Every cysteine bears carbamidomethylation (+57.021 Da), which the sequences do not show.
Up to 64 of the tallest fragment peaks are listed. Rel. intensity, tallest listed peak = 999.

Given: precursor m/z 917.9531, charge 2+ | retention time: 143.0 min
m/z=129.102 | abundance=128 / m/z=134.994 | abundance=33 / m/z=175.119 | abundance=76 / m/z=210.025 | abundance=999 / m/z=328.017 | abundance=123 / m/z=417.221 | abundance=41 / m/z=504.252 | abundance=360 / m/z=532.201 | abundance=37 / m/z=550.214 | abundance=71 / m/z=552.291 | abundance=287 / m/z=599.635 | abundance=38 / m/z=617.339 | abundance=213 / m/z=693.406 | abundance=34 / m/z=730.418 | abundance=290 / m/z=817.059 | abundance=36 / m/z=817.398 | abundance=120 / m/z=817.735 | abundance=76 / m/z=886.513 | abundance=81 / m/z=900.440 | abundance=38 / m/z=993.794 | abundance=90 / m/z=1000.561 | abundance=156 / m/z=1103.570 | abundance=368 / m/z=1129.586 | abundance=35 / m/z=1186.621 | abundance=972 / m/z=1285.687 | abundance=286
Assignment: GFDTEVGENGVLLSGGQR
Conf.: 0.99
Mods: none | Chemical formula: C77H123N23O29 | Calculated mass: 1833.8857 Da | Precursor error: +3.2 ppm | Matched intensity: 52% | Bonds covered: 10 of 17 | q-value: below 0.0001 | From protein: ATP-dependent lipid A-core flippase (msbA, Q88D92) | Residues: 482-499
Annotated peaks: 175.119 -> y1; 417.221 -> y4; 504.252 -> y5; 532.201 -> b5-H2O; 550.214 -> b5; 617.339 -> y6; 730.418 -> y7; 886.513 -> y9; 1000.561 -> y10; 1129.586 -> y11; 1186.621 -> y12; 1285.687 -> y13

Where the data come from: Source species: Pseudomonas putida KT2440. The protease used was trypsin. Instrument: LTQ Orbitrap XL.